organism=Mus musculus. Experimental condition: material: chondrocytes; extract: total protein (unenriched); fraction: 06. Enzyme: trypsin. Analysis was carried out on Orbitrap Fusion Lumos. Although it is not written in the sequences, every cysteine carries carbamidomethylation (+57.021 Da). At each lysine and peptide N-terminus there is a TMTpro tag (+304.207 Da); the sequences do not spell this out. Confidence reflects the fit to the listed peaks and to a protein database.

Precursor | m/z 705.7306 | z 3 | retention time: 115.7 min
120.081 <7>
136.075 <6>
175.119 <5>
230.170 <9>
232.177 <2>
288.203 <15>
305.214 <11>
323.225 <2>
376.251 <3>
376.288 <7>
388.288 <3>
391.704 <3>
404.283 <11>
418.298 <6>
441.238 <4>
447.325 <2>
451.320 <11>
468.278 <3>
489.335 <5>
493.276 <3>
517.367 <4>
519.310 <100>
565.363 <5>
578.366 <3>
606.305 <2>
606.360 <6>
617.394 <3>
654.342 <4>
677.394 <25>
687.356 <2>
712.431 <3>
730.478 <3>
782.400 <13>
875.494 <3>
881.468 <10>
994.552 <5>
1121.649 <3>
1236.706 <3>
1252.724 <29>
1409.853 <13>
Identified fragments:
ion	m/z
F immonium	120.081
Y immonium	136.075
cleaved tag	305.214
y1	451.320
b1	468.278
y2	565.363
b3	654.342
y3	712.431
b4	782.400
y4	875.494
b5	881.468
b6	994.552
Proposed sequence: YGEQVLFVYFNK 0.99
Modified residues: only the fixed ones | Formula: C90[13C]14H153N17[15N]4O25 | Theoretical neutral mass: 2114.1698 Da | Mass error: +0.1 ppm | Cleavages seen: 9 of 11 | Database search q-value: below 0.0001 | Source protein: Sideroflexin-2 (Sfxn2, Q925N2) | Protein positions: 309-320 | Organism: Mus musculus | Neutral mass: 2114.170 Da | Residues the ladder does not order: G2-E3, F7-V8